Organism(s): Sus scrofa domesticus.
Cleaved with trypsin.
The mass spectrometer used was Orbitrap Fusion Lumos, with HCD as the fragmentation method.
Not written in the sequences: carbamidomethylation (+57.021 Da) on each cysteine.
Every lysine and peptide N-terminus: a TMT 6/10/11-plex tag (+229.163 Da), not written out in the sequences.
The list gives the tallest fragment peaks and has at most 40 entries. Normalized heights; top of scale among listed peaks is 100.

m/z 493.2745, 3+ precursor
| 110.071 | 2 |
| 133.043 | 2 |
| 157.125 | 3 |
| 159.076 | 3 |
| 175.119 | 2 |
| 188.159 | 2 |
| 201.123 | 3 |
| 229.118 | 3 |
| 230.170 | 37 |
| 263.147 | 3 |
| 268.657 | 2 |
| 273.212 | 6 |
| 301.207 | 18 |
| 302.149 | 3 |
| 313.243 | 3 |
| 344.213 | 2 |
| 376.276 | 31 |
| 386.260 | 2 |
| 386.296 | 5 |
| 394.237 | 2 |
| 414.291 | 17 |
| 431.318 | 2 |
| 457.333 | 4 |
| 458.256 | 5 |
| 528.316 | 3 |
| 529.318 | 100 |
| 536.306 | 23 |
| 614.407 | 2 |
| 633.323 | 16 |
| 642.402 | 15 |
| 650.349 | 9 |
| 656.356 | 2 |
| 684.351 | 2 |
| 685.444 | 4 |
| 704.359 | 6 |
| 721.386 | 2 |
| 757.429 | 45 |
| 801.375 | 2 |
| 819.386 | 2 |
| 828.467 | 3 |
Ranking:
1. ALDLDANCK [high]
Mods: only the fixed ones | Elemental formula: C57[13C]8H110N14[15N]2O20S | Calculated mass: 1476.8012 Da | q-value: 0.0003 | Protein match: Stress-induced-phosphoprotein 1 (STIP1, A0A0B8RZ32) | Residues: 454-462 | Measured neutral mass: 1476.802 Da | Residues the ladder does not order: none
Fragment annotation: 376.28: y(1), 536.31: y(2), 268.66: y(2)^2, 650.35: y(3), 721.39: y(4), 301.21: b(1), 414.29: b(2), 529.32: b(3), 642.40: b(4), 757.43: b(5), 828.47: b(6), 633.32: y(3)-17, 704.36: y(4)-17, 819.39: y(5)-17, 273.21: a(1), 386.30: a(2), 614.41: a(4), 201.12: internal-LD-28, 229.12: internal-LD, 133.04: immonium C(cam), 230.17: cleaved tag